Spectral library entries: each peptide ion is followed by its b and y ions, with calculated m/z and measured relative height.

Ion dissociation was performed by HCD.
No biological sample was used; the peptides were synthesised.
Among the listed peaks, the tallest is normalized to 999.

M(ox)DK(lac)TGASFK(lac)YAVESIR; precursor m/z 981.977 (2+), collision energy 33
175.119 999 y(1)
288.203 247 y(2)
375.235 164 y(3)
463.186 382 b(3)
603.346 184 y(5)
674.383 216 y(6)
837.446 213 y(7)
1037.563 236 y(8)
1184.631 396 y(9)
1271.663 545 y(10)
1342.700 186 y(11)
1399.722 736 y(12)
1500.769 553 y(13)

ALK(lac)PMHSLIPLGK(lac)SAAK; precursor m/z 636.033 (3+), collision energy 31
147.113 441 y(1)
185.128 211 b(2)
218.150 338 y(2)
289.187 116 y(3)
376.219 224 y(4)
385.245 435 b(3)
419.218 190 b(7)²⁺
422.250 773 y(8)²⁺
475.760 200 b(8)²⁺
532.302 31 b(9)²⁺
576.335 113 y(5)
633.357 525 y(6)
647.380 53 y(12)²⁺
665.881 13 b(12)²⁺
746.441 210 y(7)
761.427 155 y(14)²⁺
837.429 93 b(7)
843.493 999 y(8)
861.485 100 y(15)²⁺
880.492 63 b(16)²⁺
950.513 255 b(8)
956.578 57 y(9)
1063.597 308 b(9)
1069.662 5 y(10)
1293.753 35 y(12)

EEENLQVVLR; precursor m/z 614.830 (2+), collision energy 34
175.119 713 y(1)
259.092 190 b(2)
288.203 327 y(2)
387.271 479 y(3)
388.135 41 b(3)
486.340 728 y(4)
614.398 999 y(5)
727.482 420 y(6)
841.525 458 y(7)
970.568 455 y(8)
1099.611 34 y(9)

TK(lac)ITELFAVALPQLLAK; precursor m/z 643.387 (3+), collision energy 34
147.113 353 y(1)
218.150 226 y(2)
302.171 251 b(2)
444.318 206 y(4)
453.253 217 b(7)²⁺
669.429 999 y(6)
758.429 560 b(6)
853.551 380 y(8)